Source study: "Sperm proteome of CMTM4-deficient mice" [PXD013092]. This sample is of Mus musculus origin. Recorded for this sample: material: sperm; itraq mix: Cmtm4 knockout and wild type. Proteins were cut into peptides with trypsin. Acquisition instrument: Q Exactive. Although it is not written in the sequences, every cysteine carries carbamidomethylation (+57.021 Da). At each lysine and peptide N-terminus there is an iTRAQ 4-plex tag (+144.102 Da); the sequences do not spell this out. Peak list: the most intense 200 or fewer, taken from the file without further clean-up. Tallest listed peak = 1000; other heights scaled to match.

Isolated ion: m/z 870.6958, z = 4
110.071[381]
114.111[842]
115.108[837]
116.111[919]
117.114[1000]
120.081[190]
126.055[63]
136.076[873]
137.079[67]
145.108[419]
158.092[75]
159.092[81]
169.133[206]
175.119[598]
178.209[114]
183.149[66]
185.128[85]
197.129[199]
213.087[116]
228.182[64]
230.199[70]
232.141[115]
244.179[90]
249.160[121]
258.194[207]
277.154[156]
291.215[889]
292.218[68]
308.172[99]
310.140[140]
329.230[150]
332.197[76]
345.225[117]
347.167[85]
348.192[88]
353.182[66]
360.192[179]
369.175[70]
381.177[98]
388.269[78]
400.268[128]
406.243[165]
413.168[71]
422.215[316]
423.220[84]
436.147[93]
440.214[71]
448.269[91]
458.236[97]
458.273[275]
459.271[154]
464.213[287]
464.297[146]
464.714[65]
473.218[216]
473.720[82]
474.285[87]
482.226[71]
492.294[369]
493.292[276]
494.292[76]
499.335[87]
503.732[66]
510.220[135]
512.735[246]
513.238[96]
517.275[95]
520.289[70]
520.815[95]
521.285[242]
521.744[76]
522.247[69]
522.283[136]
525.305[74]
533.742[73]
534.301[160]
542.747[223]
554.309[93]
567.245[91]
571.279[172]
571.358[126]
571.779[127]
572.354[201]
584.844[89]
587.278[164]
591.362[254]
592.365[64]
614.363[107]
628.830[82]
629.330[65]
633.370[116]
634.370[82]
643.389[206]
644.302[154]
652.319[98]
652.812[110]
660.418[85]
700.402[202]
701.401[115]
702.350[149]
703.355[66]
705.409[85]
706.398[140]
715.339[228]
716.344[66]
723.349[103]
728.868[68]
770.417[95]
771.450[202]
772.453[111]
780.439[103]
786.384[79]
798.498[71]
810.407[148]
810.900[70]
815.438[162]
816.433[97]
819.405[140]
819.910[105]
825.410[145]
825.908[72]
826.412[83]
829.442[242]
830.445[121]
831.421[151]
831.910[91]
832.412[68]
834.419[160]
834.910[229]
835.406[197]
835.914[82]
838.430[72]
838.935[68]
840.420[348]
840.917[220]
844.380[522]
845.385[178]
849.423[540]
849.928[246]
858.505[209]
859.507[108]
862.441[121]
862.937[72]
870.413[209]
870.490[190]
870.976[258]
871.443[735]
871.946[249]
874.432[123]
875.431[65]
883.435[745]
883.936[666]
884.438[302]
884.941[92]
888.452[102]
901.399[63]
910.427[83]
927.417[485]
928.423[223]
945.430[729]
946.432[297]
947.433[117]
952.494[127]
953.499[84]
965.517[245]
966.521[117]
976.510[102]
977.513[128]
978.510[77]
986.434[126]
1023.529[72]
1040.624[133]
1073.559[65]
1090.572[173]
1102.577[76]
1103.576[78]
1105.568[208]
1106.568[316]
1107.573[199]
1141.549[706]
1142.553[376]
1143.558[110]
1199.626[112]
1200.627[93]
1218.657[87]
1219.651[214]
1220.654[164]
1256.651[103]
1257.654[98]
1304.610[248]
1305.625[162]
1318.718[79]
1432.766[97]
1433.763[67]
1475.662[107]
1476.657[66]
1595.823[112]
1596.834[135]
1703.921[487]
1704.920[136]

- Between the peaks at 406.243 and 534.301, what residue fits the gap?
  For a gap of 128.058, the match is glutamine (Q), with residue mass 128.059.

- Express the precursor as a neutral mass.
  3478.754 Da, obtained as 4 × (m/z − 1.00728).

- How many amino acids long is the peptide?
  Peptide length = 30 residues.

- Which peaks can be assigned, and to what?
  y1 (291.22) | y2 (406.24) | y3 (534.30) | y4 (633.37) | y5 (780.44) | y7 (965.52) | y8 (1102.58) | y9 (1199.63) | y10 (1256.65) | y10++ (628.83) | y12++ (728.87) | y13++ (786.38) | y14++ (834.91) | y15++ (883.44) | y21++ (1219.65) | b1 (232.14) | b3 (458.24) | b4 (587.28) | b5 (644.30) | b6 (715.34) | b7 (844.38) | b8 (945.43) | b10 (1141.55) | b11 (1304.61) | y3-NH3 (517.28) | y15-H2O++ (874.43) | y18-NH3++ (1023.53) | b8-H2O (927.42) | internal-PPD (310.14) | internal-YLA (348.19) | internal-PVY (360.19) | internal-PPDA (381.18) | internal-PEEG (413.17) | internal-PPDAE (510.22) | internal-PPDAEG (567.25) | H immonium (110.07) | F immonium (120.08) | Y immonium (136.08) | whole tag (145.11) | tag reporter (114.11) | tag reporter (115.11) | tag reporter (116.11) | tag reporter (117.11) | Y immonium M+1 (137.08) | y1 M+1 (292.22) | y10++ M+1 (629.33) | y4 M+1 (634.37) | b6 M+1 (716.34) | y14++ M+1 (835.41) | y14++ M+2 (835.91) | b7 M+1 (845.39) | y15++ M+1 (883.94) | y15++ M+2 (884.44) | y15++ M+3 (884.94) | b8-H2O M+1 (928.42) | b8 M+1 (946.43) | b8 M+2 (947.43) | y7 M+1 (966.52) | y8 M+1 (1103.58) | b10 M+1 (1142.55) | b10 M+2 (1143.56) | y9 M+1 (1200.63) | y10 M+1 (1257.65)

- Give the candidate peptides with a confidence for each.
  SPEEGAETPVYLALLPPDAEGPHGQFVQDK (99%)

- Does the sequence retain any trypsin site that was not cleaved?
  No missed cleavages.

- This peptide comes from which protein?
  Carbonyl reductase [NADPH] 1 (Cbr1, P48758), residues 243 to 272 (other genes whose proteins hold it: 1).